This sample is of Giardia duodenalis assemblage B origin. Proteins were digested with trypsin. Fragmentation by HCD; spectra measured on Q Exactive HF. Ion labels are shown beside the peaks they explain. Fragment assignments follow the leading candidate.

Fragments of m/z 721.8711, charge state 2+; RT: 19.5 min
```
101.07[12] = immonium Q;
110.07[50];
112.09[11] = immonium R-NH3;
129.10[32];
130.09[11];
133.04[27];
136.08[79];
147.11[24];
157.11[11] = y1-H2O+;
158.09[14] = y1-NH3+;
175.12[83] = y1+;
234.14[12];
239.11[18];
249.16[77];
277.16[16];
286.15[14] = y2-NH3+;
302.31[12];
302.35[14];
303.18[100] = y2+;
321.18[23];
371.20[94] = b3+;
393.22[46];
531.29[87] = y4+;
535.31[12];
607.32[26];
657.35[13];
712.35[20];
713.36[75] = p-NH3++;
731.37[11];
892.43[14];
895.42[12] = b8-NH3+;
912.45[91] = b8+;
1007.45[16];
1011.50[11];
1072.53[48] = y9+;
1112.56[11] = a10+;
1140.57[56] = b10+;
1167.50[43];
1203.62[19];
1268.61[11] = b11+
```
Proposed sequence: RVDQLNADVEQR (prob. 90%)
Modified residues: none
Formula: C58H99N21O22
Share of listed intensity explained: 54%
Backbone bonds with an ion: 4 of 11
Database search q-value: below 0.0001
Observed mass: 1441.728 Da
Likely co-fragmented peptide: YIC[Carbamidomethyl]DNQDTISSK, 2+, precursor 722.32. Ions: y1+ 147.11, y2+ 234.14, b2+ 277.16, y3+ 321.18, y5+ 535.31, y8+ 892.43, y10+ 1167.50